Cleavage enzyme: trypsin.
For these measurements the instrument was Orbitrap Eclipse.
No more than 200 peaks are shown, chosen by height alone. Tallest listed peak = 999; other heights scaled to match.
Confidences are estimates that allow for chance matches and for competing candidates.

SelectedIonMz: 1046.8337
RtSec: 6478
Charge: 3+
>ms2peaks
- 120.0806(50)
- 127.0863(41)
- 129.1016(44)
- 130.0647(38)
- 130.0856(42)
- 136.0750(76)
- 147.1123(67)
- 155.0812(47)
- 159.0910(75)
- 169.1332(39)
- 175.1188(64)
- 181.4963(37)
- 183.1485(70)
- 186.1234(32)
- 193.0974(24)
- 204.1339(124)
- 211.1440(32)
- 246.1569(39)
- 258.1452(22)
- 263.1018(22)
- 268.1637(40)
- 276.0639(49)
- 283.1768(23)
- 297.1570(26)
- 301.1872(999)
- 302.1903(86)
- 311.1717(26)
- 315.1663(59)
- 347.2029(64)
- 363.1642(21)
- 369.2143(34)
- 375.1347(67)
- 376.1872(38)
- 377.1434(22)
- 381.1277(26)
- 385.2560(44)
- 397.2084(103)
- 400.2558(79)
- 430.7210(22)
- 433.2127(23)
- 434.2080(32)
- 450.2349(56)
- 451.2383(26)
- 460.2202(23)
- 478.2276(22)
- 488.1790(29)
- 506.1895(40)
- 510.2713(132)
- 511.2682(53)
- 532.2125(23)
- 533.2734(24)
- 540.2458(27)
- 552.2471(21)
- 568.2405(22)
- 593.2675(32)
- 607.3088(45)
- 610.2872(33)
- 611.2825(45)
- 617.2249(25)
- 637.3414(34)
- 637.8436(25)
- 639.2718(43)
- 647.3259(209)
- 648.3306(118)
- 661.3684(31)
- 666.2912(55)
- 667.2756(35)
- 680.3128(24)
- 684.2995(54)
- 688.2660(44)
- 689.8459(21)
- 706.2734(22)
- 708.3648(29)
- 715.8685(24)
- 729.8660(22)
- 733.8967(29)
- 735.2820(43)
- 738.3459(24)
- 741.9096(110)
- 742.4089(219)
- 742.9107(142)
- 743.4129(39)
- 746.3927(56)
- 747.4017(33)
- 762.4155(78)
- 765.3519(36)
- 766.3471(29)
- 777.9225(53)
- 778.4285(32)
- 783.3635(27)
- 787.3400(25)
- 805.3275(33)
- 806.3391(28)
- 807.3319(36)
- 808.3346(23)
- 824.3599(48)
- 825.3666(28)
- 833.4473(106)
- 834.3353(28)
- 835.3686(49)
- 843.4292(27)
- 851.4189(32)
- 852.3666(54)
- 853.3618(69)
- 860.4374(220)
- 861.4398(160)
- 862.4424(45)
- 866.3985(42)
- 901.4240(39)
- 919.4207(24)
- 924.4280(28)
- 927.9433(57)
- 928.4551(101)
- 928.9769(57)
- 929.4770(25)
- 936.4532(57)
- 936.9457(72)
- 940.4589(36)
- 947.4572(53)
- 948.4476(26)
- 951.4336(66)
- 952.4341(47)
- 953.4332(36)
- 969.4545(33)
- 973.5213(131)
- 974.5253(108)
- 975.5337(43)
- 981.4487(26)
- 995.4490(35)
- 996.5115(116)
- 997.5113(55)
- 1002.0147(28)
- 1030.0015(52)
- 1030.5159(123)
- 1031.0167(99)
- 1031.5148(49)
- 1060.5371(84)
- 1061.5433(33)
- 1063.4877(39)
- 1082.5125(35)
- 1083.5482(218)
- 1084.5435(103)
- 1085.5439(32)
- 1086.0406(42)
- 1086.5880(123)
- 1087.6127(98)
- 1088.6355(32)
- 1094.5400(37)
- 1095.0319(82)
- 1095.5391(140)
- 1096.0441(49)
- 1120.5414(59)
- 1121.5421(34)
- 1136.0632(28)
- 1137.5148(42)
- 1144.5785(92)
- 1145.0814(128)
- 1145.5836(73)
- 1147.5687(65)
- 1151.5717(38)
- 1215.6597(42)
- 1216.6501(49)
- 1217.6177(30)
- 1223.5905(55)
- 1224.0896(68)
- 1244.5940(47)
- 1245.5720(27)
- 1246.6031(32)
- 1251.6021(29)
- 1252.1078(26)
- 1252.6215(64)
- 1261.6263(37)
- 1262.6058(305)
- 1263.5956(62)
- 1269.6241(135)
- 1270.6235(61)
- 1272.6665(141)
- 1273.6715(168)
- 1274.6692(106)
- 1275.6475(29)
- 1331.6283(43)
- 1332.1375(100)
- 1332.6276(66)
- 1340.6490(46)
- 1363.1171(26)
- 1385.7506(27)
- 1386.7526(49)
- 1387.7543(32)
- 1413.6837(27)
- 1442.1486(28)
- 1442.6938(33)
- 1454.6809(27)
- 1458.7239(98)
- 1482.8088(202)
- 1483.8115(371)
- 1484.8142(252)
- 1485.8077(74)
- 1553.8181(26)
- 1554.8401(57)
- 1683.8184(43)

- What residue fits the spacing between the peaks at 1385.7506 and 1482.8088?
  The gap is 97.0582, which matches proline (P), residue mass 97.0528.

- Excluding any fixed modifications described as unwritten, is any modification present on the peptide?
  Yes - carbamidomethylation on C6.

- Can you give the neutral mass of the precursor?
  (m/z − 1.00728) × 3 = 3137.479 Da.

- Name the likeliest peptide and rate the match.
  SGLGYC(+57.02)DVVEGFGDEAPLGELINVHYTAR (0.99)

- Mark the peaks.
  imm. F at 120.0806, imm. Y at 136.0750, y1 at 175.1188, y2 at 246.1569, b3 at 258.1452, internal PLG at 268.1637, b4-H2O at 297.1570, b4 at 315.1663, y3 at 347.2029, internal C(+57.02)DV at 375.1347, internal GFGD at 377.1434, internal PLGE at 397.2084, y7 2+ at 430.7210, a5 at 450.2349, a5 isotope at 451.2383, b5-H2O at 460.2202, b5 at 478.2276, y4 at 510.2713, y5 at 647.3259, y5 isotope at 648.3306, b7-H2O at 735.2820, y13 2+ at 741.9096, y6 at 746.3927, y6 isotope at 747.4017, a8 at 824.3599, a8 isotope at 825.3666, y15-NH3 2+ at 833.4473, b8-H2O at 834.3353, b8 at 852.3666, y7 at 860.4374, y7 isotope at 861.4398, y7 2nd isotope at 862.4424, b9 at 951.4336, b9 isotope at 952.4341, b9 2nd isotope at 953.4332, y8 at 973.5213, y8 isotope at 974.5253, y8 2nd isotope at 975.5337, y19 2+ at 1030.0015, y9 at 1086.5880, y20 2+ at 1094.5400, y10 at 1215.6597, y11 at 1272.6665, y11 isotope at 1273.6715, y11 2nd isotope at 1274.6692, y12 at 1385.7506, y13 at 1482.8088

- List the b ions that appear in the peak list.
  b3, b4, b5, b8 and b9.